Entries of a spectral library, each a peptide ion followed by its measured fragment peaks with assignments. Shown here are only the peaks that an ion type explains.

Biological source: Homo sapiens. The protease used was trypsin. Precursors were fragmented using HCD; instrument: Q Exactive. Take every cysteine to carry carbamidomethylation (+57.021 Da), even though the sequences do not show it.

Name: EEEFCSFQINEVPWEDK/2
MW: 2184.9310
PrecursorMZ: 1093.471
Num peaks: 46
159.091 21 immonium W
231.094 41 a2
241.080 102 b2-H2O
244.092 25 internal-NE
249.121 19 internal-EF-CO
256.144 55 internal-PW-CO
259.089 77 b2
262.139 64 y2
276.134 31 internal-FQ
277.116 40 internal-EF
284.139 104 internal-PW
308.103 29 internal-FC
316.127 17 internal-WE
343.159 19 internal-NEV
357.175 26 internal-INE
363.165 18 internal-SFQ
370.123 97 b3-H2O
373.170 104 y3-H2O
377.125 31 internal-FCS-H2O
388.134 80 b3
391.180 94 y3
395.137 19 internal-FCS
413.180 132 internal-PWE
419.133 24 internal-EFC-H2O
437.146 19 internal-EFC
485.232 17 internal-QINE
517.190 74 b4-H2O
523.195 37 internal-CSFQ
528.206 113 internal-PWED
535.205 19 b4
577.259 100 y4
656.303 63 y5-H2O
674.311 999 y5
764.258 19 b6-H2O
773.379 89 y6
902.426 20 y7
911.326 17 b7-H2O
1016.463 90 y8
1057.387 17 b8
1129.545 64 y9
1240.579 23 y10-NH3
1257.605 37 y10
1404.661 34 y11
1491.701 46 y12
1492.710 58 y12 M+1
1651.737 24 y13
Chance of being right: 99%

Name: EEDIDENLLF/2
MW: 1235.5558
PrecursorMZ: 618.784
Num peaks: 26
86.096 999 immonium L/I
88.039 36 immonium D
102.055 127 a1
120.080 813 immonium F
166.086 279 y1
201.123 174 internal-DI-CO
228.134 72 internal-NL
229.117 105 internal-DI
231.096 67 a2
241.081 62 b2-H2O
245.075 76 internal-ED
259.091 44 b2
279.169 72 y2
344.146 48 internal-DID
356.105 87 b3-H2O
357.173 46 internal-ENL
359.118 135 internal-DEN
374.118 89 b3
469.189 88 b4-H2O
472.201 76 internal-IDEN
584.216 81 b5-H2O
602.226 66 b5
828.280 51 b7-NH3
845.303 75 b7
940.372 64 b8-H2O
958.397 52 b8
Chance of being right: 99%

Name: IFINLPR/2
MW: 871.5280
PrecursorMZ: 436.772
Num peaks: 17
70.065 110 immonium P
86.097 999 immonium L/I
120.081 428 immonium F
175.118 133 y1
200.139 34 internal-IN-CO
228.134 81 internal-IN
233.164 370 a2
255.145 189 y2-NH3
261.159 150 b2
272.171 66 y2
325.185 32 internal-NLP
375.201 31 internal-FIN
385.252 32 y3
482.271 32 y4-NH3
499.298 249 y4
612.382 470 y5
759.448 202 y6
Chance of being right: 99%